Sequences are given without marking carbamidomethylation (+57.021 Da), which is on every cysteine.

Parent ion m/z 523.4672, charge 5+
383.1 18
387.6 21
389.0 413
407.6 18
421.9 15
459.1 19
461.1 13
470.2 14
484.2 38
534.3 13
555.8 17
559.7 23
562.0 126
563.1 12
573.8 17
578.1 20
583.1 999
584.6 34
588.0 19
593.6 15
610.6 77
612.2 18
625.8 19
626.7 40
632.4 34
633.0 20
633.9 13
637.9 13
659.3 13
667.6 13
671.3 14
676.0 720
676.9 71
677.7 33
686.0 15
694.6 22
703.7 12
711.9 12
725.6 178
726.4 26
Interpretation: DKEFERLGFPMVPEGSWRHAPK
How sure: very likely
PTMs: none
Elemental formula: C119H177N33O32S
Mass error: +1.5 ppm
Matched intensity: 63%
Bond coverage: 3 of 21
Precursor neutral mass: 2612.300 Da
Residues the ladder does not order: D1-F9, P10-M11, P13-K22
Peak annotations: b9++ at 562.0, y10++ at 583.1, b11++ at 676.0, b12++ at 725.6

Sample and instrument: Sampled organism(s): Schizosaccharomyces pombe OY26. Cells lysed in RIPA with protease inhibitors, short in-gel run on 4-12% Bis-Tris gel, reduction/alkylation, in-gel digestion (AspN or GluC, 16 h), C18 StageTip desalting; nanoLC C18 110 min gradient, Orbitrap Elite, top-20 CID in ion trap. Sample details: strain: oy26; material: whole cell lysate; extract: in-gel digest with AspN. Proteolysis: Asp-N. Run on LTQ Orbitrap Elite, fragmented with CID. Low-resolution MS/MS; allow 0.5 m/z on fragment masses.